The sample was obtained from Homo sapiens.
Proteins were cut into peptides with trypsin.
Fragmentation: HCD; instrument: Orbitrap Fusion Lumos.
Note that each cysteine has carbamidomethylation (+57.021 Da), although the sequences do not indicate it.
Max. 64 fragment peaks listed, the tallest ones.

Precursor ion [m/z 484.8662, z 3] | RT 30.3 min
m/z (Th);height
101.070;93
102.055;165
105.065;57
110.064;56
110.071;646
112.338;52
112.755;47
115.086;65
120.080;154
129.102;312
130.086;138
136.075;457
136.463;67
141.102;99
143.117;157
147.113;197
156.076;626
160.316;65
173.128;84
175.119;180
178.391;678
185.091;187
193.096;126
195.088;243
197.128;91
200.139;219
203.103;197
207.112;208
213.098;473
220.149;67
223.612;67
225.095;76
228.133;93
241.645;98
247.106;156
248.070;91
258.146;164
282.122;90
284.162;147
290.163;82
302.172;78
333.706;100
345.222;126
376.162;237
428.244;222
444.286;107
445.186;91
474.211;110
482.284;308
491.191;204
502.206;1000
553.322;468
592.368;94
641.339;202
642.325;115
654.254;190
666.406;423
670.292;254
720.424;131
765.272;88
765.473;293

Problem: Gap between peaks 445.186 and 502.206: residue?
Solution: The match is glycine (G): gap 57.020, residue mass 57.021.

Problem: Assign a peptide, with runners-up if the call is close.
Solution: HGSYGPAEYDYGH (firm, 99%)

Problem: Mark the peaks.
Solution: 102.055 imm. E | 110.071 imm. H | 136.075 imm. Y | 156.076 y1 | 195.088 b2 | 213.098 y2 | 282.122 b3 | 376.162 y3 | 445.186 b4 | 474.211 a5 | 491.191 y4 | 502.206 b5 | 654.254 y5 | 670.292 b7 | 765.272 y6-H2O